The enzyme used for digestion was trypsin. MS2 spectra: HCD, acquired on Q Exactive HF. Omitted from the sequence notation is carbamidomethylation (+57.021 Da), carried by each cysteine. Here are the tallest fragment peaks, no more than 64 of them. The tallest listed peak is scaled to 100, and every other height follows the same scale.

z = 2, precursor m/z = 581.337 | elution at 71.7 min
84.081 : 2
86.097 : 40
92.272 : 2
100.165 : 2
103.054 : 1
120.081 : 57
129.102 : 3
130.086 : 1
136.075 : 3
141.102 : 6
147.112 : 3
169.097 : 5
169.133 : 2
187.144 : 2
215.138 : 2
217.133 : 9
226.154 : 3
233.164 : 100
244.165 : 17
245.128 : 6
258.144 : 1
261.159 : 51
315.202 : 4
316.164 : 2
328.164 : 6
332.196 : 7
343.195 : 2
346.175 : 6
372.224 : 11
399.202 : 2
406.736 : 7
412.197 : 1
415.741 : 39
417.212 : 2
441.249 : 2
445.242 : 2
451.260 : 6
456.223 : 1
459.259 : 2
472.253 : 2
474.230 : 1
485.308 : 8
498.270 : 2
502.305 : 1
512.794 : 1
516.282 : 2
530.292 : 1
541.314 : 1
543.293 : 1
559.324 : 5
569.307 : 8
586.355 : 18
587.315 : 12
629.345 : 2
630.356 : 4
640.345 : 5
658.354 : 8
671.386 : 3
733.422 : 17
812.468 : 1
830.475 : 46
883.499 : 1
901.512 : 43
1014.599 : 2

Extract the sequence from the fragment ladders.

Precursor (2+) at m/z 581.337: neutral mass 1160.659 Da.

For the y series, read from the C-terminus and start from water plus a proton (19.018):
y1 147.112: +128.094 = K
y2 244.165: +97.053 = P
y3 315.202: +71.037 = A
y4 372.224: +57.022 = G
y5 485.308: +113.084 = L/I
y6 586.355: +101.047 = T
y7 733.422: +147.067 = F
y8 830.475: +97.053 = P
y9 901.512: +71.037 = A
y10 1014.599: +113.087 = L/I
What is left from the last y ion to MH+: 147.07 = F

From the N-terminus, the b series, with one proton (1.007) as its origin:
b2 261.159: +260.152 = maybe F + L/I; order not shown
b3 332.196: +71.037 = A

The peptide comes out as FIAPFTLGAPK, calculated mass 1160.659 Da. The mass differences alone cannot distinguish L from I.

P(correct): 99%
Annotation:
147.11,y1
244.17,y2
315.20,y3
372.22,y4
485.31,y5
586.36,y6
733.42,y7
830.48,y8
415.74,y8(2+)
901.51,y9
451.26,y9(2+)
1014.60,y10
261.16,b2
332.20,b3
129.10,y1-H2O
130.09,y1-NH3
226.15,y2-H2O
812.47,y8-H2O
406.74,y8-H2O(2+)
883.50,y9-H2O
233.16,a2
141.10,int. AP-CO
169.10,int. AP
187.14,int. TL-CO
215.14,int. TL
217.13,int. PF-CO
245.13,int. PF
316.16,int. APF
328.16,int. PFT-H2O
343.20,int. TLGA
346.18,int. PFT
417.21,int. APFT
459.26,int. PFTL
516.28,int. PFTLG
587.32,int. PFTLGA
84.08,imm K-NH3
86.10,imm L/I
120.08,imm F